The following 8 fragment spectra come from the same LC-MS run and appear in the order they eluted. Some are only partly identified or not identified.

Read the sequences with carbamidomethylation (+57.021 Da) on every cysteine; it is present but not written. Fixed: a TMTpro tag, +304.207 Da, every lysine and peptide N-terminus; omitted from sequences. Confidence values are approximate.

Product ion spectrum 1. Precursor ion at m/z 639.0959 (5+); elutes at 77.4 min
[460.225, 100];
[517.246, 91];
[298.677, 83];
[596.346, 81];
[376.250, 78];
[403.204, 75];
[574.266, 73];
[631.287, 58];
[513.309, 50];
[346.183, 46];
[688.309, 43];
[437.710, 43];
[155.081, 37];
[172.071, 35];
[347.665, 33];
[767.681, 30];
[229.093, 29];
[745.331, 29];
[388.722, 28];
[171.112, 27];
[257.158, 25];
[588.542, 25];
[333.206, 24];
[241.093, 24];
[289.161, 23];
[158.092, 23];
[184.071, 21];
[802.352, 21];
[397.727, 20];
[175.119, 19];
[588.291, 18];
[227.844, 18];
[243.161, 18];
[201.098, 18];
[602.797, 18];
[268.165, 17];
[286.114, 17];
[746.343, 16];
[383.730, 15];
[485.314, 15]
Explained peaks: 175.119: y1+, 289.161: y3+, 346.183: y4+, 403.204: y5+, 460.225: y6+, 517.246: y7+, 574.266: y8+, 631.287: y9+, 688.309: y10+, 745.331: y11+, 802.352: y12+, 376.250: b1+, 513.309: b2+, 257.158: b2++, 347.665: b3++, 158.092: y1-NH3+, 596.346: b3-H3PO4+, 298.677: b3-H3PO4++, 397.727: b5-H3PO4++, 437.710: b5-H2O++, 485.314: a2+, 155.081: int(PG), 171.112: int(GI), 172.071: int(GGG), 229.093: int(GGGG), 268.165: int(PGI)
Peptide: AHT[+79.9663]PTPGIYM[+15.9949]GRPTHSGGGGGGGGGGGGGGGGR (prob. 0.85)
Theoretical neutral mass: 3190.4437 Da | Mass error: -0.2 ppm | Residues whose order the peaks leave open: P4-G21

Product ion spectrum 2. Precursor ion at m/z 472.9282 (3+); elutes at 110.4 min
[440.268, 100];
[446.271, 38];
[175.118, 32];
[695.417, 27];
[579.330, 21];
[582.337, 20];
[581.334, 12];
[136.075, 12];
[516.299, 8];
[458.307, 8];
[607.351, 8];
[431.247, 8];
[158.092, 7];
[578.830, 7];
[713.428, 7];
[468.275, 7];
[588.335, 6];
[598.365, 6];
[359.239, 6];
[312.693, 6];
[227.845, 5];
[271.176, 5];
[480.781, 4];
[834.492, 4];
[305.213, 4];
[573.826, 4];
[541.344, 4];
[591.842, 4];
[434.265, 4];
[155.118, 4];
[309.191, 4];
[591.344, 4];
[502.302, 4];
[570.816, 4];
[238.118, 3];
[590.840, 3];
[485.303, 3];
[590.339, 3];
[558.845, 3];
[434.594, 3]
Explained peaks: 175.118: y1+, 359.239: y3+, 458.307: y4+, 468.275: b1+, 312.693: b2++, 158.092: y1-NH3+, 271.176: y2-NH3+, 541.344: y5-H3PO4+, 598.365: y6-H3PO4+, 695.417: y7-H3PO4+, 607.351: b2-NH3+, 431.247: b5-H3PO4++, 480.781: b6-H3PO4++, 516.299: b7-H3PO4++, 440.268: p-H3PO4+++, 136.075: immonium Y, 305.213: tag ion
Peptide: YRPGT[+79.9663]VALR (prob. 0.99)
Theoretical neutral mass: 1415.7611 Da | Mass error: +1.2 ppm | Residues whose order the peaks leave open: P3-T5, A7-L8

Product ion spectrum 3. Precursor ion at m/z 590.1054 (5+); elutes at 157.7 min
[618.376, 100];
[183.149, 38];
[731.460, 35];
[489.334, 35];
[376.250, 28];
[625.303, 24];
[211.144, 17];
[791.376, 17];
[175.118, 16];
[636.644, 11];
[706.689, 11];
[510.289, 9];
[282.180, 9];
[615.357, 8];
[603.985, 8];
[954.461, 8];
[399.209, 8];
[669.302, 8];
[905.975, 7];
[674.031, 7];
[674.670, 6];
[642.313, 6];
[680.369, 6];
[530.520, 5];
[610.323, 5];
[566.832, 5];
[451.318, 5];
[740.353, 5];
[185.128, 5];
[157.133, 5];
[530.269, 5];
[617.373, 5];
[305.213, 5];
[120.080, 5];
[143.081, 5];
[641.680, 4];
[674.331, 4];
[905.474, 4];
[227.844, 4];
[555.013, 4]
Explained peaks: 175.118: y1+, 399.209: y3+, 625.303: y5+, 669.302: y17+++, 376.250: b1+, 489.334: b2+, 618.376: b3+, 731.460: b4+, 791.376: y7-H3PO4+, 954.461: y17-H3PO4++, 143.081: int(AA), 157.133: int(LA-CO), 183.149: int(LP-CO), 185.128: int(LA), 211.144: int(LP), 282.180: int(PLA), 305.213: tag ion
Peptide: ALELPLAASSIPRPRT[+79.9663]PS[+79.9663]PESHR (prob. 0.45); else ALELPLAAS[+79.9663]SIPRPRTPS[+79.9663]PESHR (prob. 0.20); else ALELPLAASS[+79.9663]IPRPRTPS[+79.9663]PESHR (prob. 0.20)

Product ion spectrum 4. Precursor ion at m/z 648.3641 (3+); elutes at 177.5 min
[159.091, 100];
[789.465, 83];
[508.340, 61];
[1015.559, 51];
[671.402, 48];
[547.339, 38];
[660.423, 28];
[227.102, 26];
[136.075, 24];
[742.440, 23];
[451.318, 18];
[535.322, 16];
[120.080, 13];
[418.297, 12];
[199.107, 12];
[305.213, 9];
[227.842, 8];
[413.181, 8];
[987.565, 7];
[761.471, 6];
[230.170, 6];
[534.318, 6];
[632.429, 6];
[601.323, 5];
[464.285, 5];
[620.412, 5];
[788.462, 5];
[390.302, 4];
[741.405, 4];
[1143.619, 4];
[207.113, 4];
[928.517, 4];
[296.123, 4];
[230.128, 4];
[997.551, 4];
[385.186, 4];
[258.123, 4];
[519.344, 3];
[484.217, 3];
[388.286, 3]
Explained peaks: 451.318: y1+, 508.340: y2+, 671.402: y3+, 742.440: y4+, 928.517: y5+, 418.297: b1+, 547.339: b2+, 660.423: b3+, 789.465: b4+, 1015.559: b6+, 997.551: b6-H2O+, 390.302: a1+, 519.344: a2+, 632.429: a3+, 761.471: a4+, 987.565: a6+, 199.107: int(EP-CO), 227.102: int(EP), 230.128: int(WA-CO), 258.123: int(WA), 413.181: int(PEW), 484.217: int(PEWA), 136.075: immonium Y, 159.091: immonium W, 305.213: tag ion
Peptide: LEIEPEWAYGK (prob. 0.99)
Theoretical neutral mass: 1942.0697 Da | Mass error: +0.4 ppm | Residues whose order the peaks leave open: P5-E6

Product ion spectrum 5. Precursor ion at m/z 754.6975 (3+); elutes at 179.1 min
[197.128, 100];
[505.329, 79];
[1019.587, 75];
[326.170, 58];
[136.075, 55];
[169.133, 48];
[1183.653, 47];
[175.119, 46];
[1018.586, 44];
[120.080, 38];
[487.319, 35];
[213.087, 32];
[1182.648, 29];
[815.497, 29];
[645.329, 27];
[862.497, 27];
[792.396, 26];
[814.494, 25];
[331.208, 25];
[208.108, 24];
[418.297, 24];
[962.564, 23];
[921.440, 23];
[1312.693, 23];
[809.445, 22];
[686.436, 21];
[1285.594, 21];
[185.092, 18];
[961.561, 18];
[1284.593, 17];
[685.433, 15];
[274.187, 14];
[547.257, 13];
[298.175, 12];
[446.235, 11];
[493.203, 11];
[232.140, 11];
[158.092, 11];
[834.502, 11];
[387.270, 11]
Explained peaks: 175.119: y1+, 232.140: y2+, 331.208: y3+, 446.235: y4+, 645.329: y6+, 792.396: y7+, 921.440: y8+, 418.297: b1+, 505.329: b2+, 862.497: b5+, 158.092: y1-NH3+, 487.319: b2-H2O+, 834.502: a5+, 120.080: immonium F, 136.075: immonium Y
Peptide: LSPPYSS[+79.9663]PQEFAQDVGR (prob. 0.85); else LSPPYS[+79.9663]SPQEFAQDVGR (prob. 0.15)
Theoretical neutral mass: 2261.0690 Da | Mass error: +0.7 ppm | Residues whose order the peaks leave open: P3-Y5, S6-Q9, A12-Q13

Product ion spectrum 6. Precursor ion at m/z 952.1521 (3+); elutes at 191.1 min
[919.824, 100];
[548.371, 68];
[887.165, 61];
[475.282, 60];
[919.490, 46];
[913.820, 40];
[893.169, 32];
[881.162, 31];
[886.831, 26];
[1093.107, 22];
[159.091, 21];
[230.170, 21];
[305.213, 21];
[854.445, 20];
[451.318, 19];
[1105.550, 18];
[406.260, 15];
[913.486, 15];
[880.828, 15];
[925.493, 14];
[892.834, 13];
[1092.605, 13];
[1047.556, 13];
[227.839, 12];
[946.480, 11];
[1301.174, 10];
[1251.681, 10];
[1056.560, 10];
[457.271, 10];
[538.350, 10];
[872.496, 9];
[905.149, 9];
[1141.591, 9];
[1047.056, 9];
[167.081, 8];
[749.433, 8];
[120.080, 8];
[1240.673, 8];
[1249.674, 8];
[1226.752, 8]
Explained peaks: 451.318: y1+, 548.371: y2+, 1141.591: y19++, 406.260: b1+, 1226.752: y9-H3PO4+, 1092.605: y19-H3PO4++, 475.282: b2-H3PO4+, 919.490: p-H3PO4+++, 946.480: p-NH3+++, 159.091: immonium W, 305.213: tag ion, 919.824: p-H3PO4+++ iso1, 1093.107: y19-H3PO4++ iso1
Peptide: TS[+79.9663]PSGGTWSSVVSGVPRLS[+79.9663]PK (prob. 0.70); else TS[+79.9663]PSGGTWSSVVS[+79.9663]GVPRLSPK (prob. 0.05)

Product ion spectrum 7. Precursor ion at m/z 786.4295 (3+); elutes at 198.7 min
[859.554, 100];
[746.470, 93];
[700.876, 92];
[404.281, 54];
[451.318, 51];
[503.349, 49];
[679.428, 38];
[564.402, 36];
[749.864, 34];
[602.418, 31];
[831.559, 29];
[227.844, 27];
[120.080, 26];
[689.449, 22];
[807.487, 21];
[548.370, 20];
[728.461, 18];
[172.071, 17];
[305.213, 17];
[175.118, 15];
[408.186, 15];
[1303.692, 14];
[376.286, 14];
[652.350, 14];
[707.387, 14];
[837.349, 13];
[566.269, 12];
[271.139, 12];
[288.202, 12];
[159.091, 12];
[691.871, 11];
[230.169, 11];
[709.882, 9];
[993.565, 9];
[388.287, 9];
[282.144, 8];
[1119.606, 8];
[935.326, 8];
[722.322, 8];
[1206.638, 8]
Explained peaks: 451.318: y1+, 564.402: y2+, 679.428: y3+, 807.487: y4+, 993.565: y5+, 749.864: y10++, 404.281: b1+, 503.349: b2+, 602.418: b3+, 689.449: b4+, 746.470: b5+, 859.554: b6+, 1119.606: y7-H3PO4+, 1206.638: y8-H3PO4+, 1303.692: y9-H3PO4+, 652.350: y9-H3PO4++, 700.876: y10-H3PO4++, 728.461: b5-H2O+, 376.286: a1+, 831.559: a6+, 282.144: int(PPS), 159.091: immonium W, 305.213: tag ion
Peptide: VVVSGLPPSGS[+79.9663]WQDLK (prob. 0.75); else VVVSGLPPS[+79.9663]GSWQDLK (prob. 0.25)

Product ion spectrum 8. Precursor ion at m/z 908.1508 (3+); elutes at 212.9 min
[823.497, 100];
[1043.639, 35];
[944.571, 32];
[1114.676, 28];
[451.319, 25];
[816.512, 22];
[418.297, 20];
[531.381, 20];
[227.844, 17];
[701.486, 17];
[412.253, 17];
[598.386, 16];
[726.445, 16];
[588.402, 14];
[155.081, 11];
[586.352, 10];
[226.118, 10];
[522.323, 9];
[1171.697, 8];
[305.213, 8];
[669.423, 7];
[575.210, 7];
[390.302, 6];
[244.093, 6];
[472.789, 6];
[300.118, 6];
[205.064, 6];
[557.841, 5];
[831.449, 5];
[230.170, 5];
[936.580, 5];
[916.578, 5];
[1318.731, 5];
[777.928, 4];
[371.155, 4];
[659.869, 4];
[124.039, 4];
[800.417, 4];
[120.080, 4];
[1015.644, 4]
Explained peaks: 451.319: y1+, 598.386: y2+, 669.423: y3+, 726.445: y4+, 823.497: y5+, 412.253: y5++, 936.580: y6+, 418.297: b1+, 531.381: b2+, 588.402: b3+, 701.486: b4+, 816.512: b5+, 944.571: b6+, 1043.639: b7+, 1114.676: b8+, 1171.697: b9+, 1318.731: b10+, 390.302: a1+, 916.578: a6+, 1015.644: a7+, 155.081: int(PG), 205.064: int(GM[+15.9949]), 226.118: int(PGA), 244.093: int(DQ), 120.080: immonium F, 305.213: tag ion
Peptide: IIGLDQVAGM[+15.9949]SET[+79.9663]ALPGAFK (prob. 0.55); else IIGLDQVAGM[+15.9949]S[+79.9663]ETALPGAFK (prob. 0.45)

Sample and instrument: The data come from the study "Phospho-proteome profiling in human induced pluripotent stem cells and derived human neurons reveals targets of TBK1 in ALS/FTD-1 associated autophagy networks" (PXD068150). The material is from Homo sapiens. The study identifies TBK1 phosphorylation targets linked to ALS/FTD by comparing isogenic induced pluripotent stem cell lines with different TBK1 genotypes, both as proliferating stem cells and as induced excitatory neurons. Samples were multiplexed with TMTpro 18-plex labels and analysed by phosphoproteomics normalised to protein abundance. Sample conditions: method: TMTpro 18-plex, Orbitrap HCD MS2. The sample was digested using trypsin. Frag. method: HCD.